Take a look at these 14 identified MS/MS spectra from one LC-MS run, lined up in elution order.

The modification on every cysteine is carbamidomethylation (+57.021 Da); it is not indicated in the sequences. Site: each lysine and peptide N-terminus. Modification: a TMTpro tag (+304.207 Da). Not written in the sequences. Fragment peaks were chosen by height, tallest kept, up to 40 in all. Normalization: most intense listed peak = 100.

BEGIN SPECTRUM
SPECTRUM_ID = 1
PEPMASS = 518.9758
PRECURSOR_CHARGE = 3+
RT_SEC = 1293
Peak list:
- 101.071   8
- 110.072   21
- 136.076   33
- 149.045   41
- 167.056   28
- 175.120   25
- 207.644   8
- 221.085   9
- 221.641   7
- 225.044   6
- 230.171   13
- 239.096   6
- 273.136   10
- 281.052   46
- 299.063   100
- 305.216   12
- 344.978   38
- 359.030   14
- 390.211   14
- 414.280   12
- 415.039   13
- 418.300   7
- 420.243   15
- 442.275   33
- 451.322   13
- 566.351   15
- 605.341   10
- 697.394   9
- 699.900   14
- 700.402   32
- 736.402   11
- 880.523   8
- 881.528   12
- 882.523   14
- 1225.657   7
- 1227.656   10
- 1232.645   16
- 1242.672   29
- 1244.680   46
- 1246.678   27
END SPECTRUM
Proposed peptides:
- IKADESQR (prob. 0.90)
Annotation:
ion	m/z
imm. Q	101.071
y1	175.120
tag ion	305.216
y3	390.211
b1	418.300

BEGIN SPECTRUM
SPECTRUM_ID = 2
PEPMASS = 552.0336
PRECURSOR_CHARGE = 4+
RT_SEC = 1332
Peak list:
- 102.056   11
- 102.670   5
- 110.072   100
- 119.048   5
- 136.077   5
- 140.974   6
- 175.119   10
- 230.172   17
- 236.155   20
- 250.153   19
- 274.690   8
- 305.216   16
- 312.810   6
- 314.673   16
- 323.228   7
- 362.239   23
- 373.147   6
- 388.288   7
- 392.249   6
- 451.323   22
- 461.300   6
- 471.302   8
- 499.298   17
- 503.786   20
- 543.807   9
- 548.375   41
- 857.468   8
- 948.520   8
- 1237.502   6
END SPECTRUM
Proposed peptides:
- GHETQTTCWDHPK (prob. 0.90)
Annotation:
ion	m/z
imm. E	102.056
imm. H	110.072
b2²⁺	250.153
y2²⁺	274.690
tag ion	305.216
b3²⁺	314.673
b1	362.239
y1	451.323
a2	471.302
b2	499.298
y2	548.375

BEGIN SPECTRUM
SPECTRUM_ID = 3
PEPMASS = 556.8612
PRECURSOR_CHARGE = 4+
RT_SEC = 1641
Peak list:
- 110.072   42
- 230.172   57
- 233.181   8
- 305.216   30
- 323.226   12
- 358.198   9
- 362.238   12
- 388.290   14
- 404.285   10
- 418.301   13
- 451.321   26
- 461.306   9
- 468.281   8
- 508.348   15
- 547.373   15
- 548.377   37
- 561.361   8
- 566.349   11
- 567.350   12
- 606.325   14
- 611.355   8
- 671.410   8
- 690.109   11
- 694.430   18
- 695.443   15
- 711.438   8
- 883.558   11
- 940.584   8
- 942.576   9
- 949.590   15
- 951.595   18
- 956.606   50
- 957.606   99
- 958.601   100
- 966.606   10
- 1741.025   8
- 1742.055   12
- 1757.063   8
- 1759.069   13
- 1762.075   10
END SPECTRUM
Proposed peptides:
- GVIKDKYGK (prob. 0.90)
Annotation:
ion	m/z
tag ion	305.216
b1	362.238
y1	451.321
b2	461.306
y2	508.348
b5²⁺	561.361
y3	671.410
b8-NH3	1757.063

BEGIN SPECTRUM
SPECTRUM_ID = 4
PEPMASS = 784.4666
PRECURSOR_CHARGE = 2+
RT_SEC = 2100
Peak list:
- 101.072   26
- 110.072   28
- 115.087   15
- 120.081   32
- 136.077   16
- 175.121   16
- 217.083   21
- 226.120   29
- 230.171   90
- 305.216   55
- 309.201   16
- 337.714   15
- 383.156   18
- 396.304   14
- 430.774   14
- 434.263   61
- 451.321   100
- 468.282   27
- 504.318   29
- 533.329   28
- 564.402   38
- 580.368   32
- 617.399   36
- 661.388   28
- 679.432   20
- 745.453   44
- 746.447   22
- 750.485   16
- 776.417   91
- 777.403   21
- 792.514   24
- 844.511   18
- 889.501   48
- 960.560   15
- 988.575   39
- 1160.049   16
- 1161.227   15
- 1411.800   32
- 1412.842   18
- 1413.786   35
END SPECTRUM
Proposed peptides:
- EVQDIVEK (prob. 0.99)
Annotation:
ion	m/z
imm. Q	101.072
tag ion	305.216
b1	434.263
y1	451.321
b2	533.329
y2	580.368
b3	661.388
y3	679.432
b4	776.417
y4	792.514
b5	889.501
b6	988.575

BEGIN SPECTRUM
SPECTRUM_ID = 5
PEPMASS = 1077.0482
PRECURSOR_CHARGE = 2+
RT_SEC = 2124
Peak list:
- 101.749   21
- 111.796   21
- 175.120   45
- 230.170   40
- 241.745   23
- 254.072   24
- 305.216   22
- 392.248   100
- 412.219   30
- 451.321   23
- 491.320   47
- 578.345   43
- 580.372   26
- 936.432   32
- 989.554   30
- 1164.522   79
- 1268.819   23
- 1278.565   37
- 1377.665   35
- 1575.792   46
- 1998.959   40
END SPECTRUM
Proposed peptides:
- SVSPTVNPMSTAMQNER (prob. 0.90)
Annotation:
ion	m/z
y1	175.120
tag ion	305.216
b1	392.248
internal-PTVN	412.219
b2	491.320
b3	578.345
y8	936.432
b7	989.554
y10	1164.522
y11	1278.565

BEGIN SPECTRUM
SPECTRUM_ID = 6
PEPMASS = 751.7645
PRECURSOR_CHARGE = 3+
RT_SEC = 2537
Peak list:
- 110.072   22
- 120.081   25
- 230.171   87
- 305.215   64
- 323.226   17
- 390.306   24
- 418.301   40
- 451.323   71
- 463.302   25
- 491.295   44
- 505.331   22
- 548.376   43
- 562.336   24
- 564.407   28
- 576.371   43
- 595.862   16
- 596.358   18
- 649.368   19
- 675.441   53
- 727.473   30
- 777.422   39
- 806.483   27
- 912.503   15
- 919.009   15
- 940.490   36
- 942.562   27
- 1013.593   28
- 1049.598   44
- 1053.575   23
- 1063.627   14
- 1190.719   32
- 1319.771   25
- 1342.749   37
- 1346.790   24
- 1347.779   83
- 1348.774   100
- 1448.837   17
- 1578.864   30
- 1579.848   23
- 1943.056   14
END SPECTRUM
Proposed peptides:
- ISAVMQEGAASLSRPK (prob. 0.90)
Annotation:
ion	m/z
tag ion	305.215
a1	390.306
b1	418.301
y1	451.323
b2	505.331
y2	548.376
b3	576.371
y9²⁺	595.862
y9²⁺ iso1	596.358
b4	675.441
b5	806.483
y9	1190.719
y10	1319.771
y12	1578.864

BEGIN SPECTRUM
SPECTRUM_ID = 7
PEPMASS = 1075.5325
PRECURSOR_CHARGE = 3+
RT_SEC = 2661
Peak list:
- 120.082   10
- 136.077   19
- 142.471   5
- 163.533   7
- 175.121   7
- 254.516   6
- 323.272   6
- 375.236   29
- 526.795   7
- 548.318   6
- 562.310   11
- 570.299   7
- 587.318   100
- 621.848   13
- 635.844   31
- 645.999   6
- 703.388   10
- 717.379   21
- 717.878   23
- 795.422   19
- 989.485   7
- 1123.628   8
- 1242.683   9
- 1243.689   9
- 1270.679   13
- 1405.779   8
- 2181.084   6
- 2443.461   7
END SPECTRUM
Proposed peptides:
- RLEEYGAFYVGASQASSDSSLDPDLSR (prob. 0.90)
Annotation:
ion	m/z
imm. F	120.082
imm. Y	136.077
y1	175.121
y3	375.236
b6²⁺	526.795
b7²⁺	562.310
y5	587.318
b8²⁺	635.844
b9²⁺	717.379
b9²⁺ iso1	717.878
b11²⁺	795.422
y9	989.485
a8	1242.683
a8 iso1	1243.689
b8	1270.679

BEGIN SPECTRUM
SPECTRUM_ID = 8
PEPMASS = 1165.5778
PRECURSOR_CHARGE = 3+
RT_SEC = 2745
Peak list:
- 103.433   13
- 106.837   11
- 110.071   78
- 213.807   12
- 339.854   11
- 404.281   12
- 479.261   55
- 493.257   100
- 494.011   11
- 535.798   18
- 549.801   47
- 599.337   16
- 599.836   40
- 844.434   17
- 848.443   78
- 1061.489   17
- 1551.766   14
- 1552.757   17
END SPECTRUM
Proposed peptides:
- VASGNDHLVMLTNDGDLYTLGCGEQGQLGR (prob. 0.90)
Annotation:
ion	m/z
imm. H	110.071
b1	404.281
b7²⁺	493.257
b8²⁺	549.801
b9²⁺	599.337
y8	844.434
b6	848.443
y10	1061.489
y14	1551.766
y14 iso1	1552.757

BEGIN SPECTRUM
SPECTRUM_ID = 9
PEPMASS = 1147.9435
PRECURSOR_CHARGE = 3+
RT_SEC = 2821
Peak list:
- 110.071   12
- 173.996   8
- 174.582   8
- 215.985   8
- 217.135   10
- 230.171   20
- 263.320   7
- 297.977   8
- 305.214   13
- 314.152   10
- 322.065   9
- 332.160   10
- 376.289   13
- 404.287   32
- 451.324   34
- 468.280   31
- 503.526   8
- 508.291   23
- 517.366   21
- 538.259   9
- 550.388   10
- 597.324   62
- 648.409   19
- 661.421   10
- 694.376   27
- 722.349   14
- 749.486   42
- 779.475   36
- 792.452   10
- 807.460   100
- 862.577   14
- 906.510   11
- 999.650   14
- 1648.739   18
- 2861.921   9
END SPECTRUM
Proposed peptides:
- YEPIPFSASMNESTPTGITDHIAQVK (prob. 0.90)
Annotation:
ion	m/z
imm. H	110.071
tag ion	305.214
internal-PFS-H2O	314.152
internal-PFS	332.160
y1	451.324
b1	468.280
y2	550.388
b2	597.324
y3-NH3	661.421
b3	694.376
y4	749.486
y12²⁺	792.452
b4	807.460
y5	862.577

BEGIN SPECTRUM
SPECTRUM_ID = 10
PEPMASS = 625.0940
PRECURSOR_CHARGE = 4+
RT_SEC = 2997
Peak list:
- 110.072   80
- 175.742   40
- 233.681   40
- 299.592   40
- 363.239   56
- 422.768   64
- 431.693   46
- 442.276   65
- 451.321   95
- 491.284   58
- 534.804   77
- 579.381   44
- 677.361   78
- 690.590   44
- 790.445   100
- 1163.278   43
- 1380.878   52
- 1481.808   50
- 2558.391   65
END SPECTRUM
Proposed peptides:
- DAWLVTEEEYIPPAGAK (prob. 0.90)
Annotation:
ion	m/z
y6²⁺	422.768
y1	451.321
b2	491.284
y3	579.381
b3	677.361
b4	790.445

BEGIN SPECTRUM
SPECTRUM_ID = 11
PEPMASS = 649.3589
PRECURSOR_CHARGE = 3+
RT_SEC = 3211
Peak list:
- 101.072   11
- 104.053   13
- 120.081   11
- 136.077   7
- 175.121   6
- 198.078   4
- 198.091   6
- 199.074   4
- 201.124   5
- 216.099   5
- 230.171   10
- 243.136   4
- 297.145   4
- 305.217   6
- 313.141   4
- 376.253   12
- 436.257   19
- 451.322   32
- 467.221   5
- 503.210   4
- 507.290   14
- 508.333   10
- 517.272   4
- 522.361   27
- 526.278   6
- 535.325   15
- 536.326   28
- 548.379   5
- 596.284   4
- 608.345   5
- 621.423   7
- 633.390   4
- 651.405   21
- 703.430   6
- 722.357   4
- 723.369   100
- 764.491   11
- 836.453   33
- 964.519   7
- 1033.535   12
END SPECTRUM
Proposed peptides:
- AMTDLQSMLEAK (prob. 0.99)
Annotation:
ion	m/z
imm. Q	101.072
imm. M	104.053
internal-QS	216.099
internal-LE	243.136
tag ion	305.217
b1	376.253
y1	451.322
b2	507.290
y2	522.361
b3	608.345
y3-H2O	633.390
y3	651.405
b4	723.369
y4	764.491
b5	836.453
b6	964.519
b7-H2O	1033.535

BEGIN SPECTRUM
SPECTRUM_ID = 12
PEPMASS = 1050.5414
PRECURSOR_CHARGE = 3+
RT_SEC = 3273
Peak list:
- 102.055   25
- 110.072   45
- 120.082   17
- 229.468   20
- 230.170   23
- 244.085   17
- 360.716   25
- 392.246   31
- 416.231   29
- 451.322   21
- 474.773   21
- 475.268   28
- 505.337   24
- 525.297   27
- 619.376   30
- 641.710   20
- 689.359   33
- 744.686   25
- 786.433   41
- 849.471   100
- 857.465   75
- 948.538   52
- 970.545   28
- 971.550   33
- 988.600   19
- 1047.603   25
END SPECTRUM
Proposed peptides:
- SINTEVVACSVDSQFTHLAWINTPR (prob. 0.90)
Annotation:
ion	m/z
imm. E	102.055
imm. H	110.072
imm. F	120.082
b1	392.246
b2	505.337
b3	619.376
y6	786.433
b5	849.471
y7	857.465
b6	948.538
y8	970.545
y8 iso1	971.550
b7	1047.603

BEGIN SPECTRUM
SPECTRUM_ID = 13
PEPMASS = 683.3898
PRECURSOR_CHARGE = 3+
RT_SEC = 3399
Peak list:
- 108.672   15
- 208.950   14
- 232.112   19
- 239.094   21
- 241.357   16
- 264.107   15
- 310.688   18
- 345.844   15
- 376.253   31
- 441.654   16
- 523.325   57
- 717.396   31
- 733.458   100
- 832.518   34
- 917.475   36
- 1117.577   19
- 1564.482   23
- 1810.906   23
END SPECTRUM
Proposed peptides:
- AFPLVVAEAEGSGDLLR (prob. 0.90)
Annotation:
ion	m/z
b1	376.253
b2	523.325
y7	717.396
b4	733.458
b5	832.518
y9	917.475

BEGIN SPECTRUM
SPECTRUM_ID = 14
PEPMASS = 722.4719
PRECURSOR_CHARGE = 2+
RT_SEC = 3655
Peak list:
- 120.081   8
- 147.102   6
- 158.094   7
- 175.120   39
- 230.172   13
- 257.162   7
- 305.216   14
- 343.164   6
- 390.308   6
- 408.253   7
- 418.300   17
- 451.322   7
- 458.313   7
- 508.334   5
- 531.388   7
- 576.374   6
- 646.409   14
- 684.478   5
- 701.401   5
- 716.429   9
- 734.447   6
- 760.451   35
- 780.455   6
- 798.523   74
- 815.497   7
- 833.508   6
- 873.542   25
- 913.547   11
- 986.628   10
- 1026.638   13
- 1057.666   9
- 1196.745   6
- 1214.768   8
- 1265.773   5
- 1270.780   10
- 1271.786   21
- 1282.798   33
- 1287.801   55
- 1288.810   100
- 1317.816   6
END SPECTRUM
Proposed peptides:
- LLDNLLALVR (prob. 0.90)
Annotation:
ion	m/z
y1-NH3	158.094
y1	175.120
y2-NH3	257.162
tag ion	305.216
internal-LDN	343.164
a1	390.308
b1	418.300
y4	458.313
b2	531.388
b3	646.409
y6	684.478
b4	760.451
y7	798.523
b5	873.542
y8	913.547
b6	986.628
y9	1026.638
b7	1057.666

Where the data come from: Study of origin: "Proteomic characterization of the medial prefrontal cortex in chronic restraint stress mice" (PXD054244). The sample was taken from Mus musculus. Recorded for this sample: material: medial prefrontal cortex. The proteins underwent trypsin digestion. Data acquired on Orbitrap Fusion Lumos.